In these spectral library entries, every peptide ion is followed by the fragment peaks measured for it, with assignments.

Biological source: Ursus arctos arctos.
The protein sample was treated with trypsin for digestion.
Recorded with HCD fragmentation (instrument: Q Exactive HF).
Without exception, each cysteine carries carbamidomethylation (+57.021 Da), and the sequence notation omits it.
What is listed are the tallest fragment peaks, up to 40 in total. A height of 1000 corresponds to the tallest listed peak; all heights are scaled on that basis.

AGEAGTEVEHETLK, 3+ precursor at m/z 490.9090
m/z 102.056, int 1000, label immonium E
m/z 120.082, int 181
m/z 129.067, int 985, label b2
m/z 129.103, int 552, label y1-H2O
m/z 130.087, int 382, label y1-NH3
m/z 131.082, int 187, label internal GT-CO
m/z 141.066, int 335, label internal GT-H2O
m/z 147.113, int 596, label y1
m/z 155.082, int 305
m/z 159.077, int 436, label internal GT
m/z 173.093, int 269, label internal EA-CO
m/z 183.077, int 213, label internal EA-H2O
m/z 187.072, int 655, label internal GE
m/z 201.088, int 290, label internal EA
m/z 212.104, int 173
m/z 230.114, int 222, label a3
m/z 231.098, int 147, label internal TE
m/z 258.110, int 580, label b3
m/z 270.110, int 257
m/z 323.136, int 152
m/z 341.146, int 230
m/z 361.246, int 233, label y3
m/z 428.235, int 192, label y7²⁺
m/z 483.751, int 318, label y8-H2O²⁺
m/z 492.755, int 173, label y8²⁺
m/z 534.273, int 166, label y9-H2O²⁺
m/z 543.280, int 292, label y9²⁺
m/z 562.785, int 311, label y10-H2O²⁺
m/z 571.791, int 577, label y10²⁺
m/z 598.307, int 219, label y11-H2O²⁺
m/z 607.309, int 455, label y11²⁺
m/z 627.348, int 559, label y5
m/z 662.830, int 144, label y12-H2O²⁺
m/z 691.339, int 145, label y13-H2O²⁺
m/z 738.382, int 171, label y6-H2O
m/z 756.392, int 722, label y6
m/z 855.461, int 695, label y7
m/z 966.491, int 149, label y8-H2O
m/z 984.503, int 407, label y8
m/z 1142.574, int 200, label y10
How sure: very high, 99%

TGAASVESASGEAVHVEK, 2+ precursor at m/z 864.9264
m/z 136.062, int 241
m/z 152.057, int 453
m/z 159.076, int 338, label b2
m/z 210.200, int 448
m/z 210.223, int 259
m/z 212.104, int 149, label b3-H2O
m/z 230.115, int 635, label b3
m/z 299.137, int 176
m/z 301.151, int 217, label b4
m/z 302.224, int 185
m/z 327.168, int 152
m/z 339.167, int 162
m/z 370.173, int 352, label b5-H2O
m/z 375.223, int 168, label y3
m/z 388.183, int 126, label b5
m/z 396.188, int 125
m/z 398.208, int 398
m/z 429.248, int 135
m/z 467.225, int 289
m/z 469.242, int 220, label b6-H2O
m/z 512.286, int 669, label y4
m/z 598.280, int 140, label b7-H2O
m/z 682.392, int 143, label y6
m/z 758.404, int 307
m/z 779.435, int 173
m/z 795.438, int 132
m/z 800.407, int 326
m/z 868.440, int 229, label y8
m/z 955.488, int 527, label y9
m/z 967.449, int 264
m/z 1020.550, int 176
m/z 1026.539, int 429, label y10
m/z 1096.481, int 143
m/z 1113.559, int 665, label y11
m/z 1224.581, int 253, label y12-H2O
m/z 1242.594, int 1000, label y12
m/z 1261.654, int 312
m/z 1341.660, int 361, label y13
m/z 1428.697, int 405, label y14
m/z 1429.680, int 182
How sure: very high, 99%

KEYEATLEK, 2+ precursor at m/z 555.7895
m/z 84.045, int 73, label immonium E-H2O
m/z 84.082, int 1000, label immonium K-NH3
m/z 86.097, int 167, label immonium L/I
m/z 101.072, int 45
m/z 101.108, int 64, label a1
m/z 102.056, int 96, label immonium E
m/z 129.103, int 773, label y1-H2O
m/z 130.087, int 181, label y1-NH3
m/z 136.076, int 112, label immonium Y
m/z 147.113, int 237, label y1
m/z 195.114, int 32
m/z 210.076, int 39
m/z 213.125, int 59
m/z 215.140, int 31, label internal TL
m/z 219.114, int 44
m/z 222.125, int 34
m/z 240.135, int 182, label b2-H2O
m/z 241.118, int 59, label b2-NH3
m/z 258.146, int 191, label b2
m/z 276.156, int 96, label y2
m/z 293.114, int 48, label internal EY
m/z 321.179, int 56
m/z 364.150, int 37, label internal YEA
m/z 389.242, int 74, label y3
m/z 426.248, int 84
m/z 447.188, int 35
m/z 465.198, int 32, label internal YEAT
m/z 490.290, int 78, label y4
m/z 547.276, int 84, label p-NH3²⁺
m/z 558.220, int 30
m/z 561.329, int 107, label y5
m/z 576.232, int 41
m/z 689.319, int 30
m/z 690.374, int 70, label y6
m/z 704.327, int 46, label b6-H2O
m/z 722.342, int 44, label b6
m/z 835.420, int 62, label b7
m/z 853.434, int 261, label y7
m/z 964.468, int 62, label b8
m/z 982.476, int 180, label y8
How sure: very high, 99%

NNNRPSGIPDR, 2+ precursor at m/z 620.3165
m/z 86.097, int 41, label immonium L/I
m/z 87.056, int 44, label a1
m/z 110.072, int 40
m/z 112.088, int 80, label immonium R-NH3
m/z 129.103, int 39
m/z 145.098, int 119
m/z 173.093, int 65
m/z 175.120, int 1000, label y1
m/z 209.531, int 49
m/z 209.557, int 40
m/z 212.067, int 43, label b2-NH3
m/z 213.088, int 50, label internal PD
m/z 229.093, int 63, label b2
m/z 230.115, int 73
m/z 273.120, int 39, label y2-NH3
m/z 345.185, int 35
m/z 370.174, int 276, label y3-NH3
m/z 387.200, int 233, label y3
m/z 482.211, int 62, label b4-NH3
m/z 499.239, int 148, label b4
m/z 506.271, int 52, label y9²⁺
m/z 515.297, int 71
m/z 554.783, int 47, label y10-NH3²⁺
m/z 557.306, int 36, label y5
m/z 603.293, int 62
m/z 611.311, int 135, label p-H2O²⁺
m/z 611.802, int 664, label p-NH3²⁺
m/z 624.347, int 40
m/z 741.391, int 491, label y7
m/z 750.350, int 100
m/z 825.437, int 211, label a8
m/z 836.405, int 62, label b8-NH3
m/z 843.385, int 87
m/z 853.430, int 309, label b8
m/z 880.465, int 39, label y8-NH3
m/z 993.522, int 53, label y9-H2O
m/z 994.512, int 54, label y9-NH3
m/z 1048.484, int 39, label b10-NH3
m/z 1065.512, int 677, label b10
m/z 1083.521, int 84
How sure: very high, 99%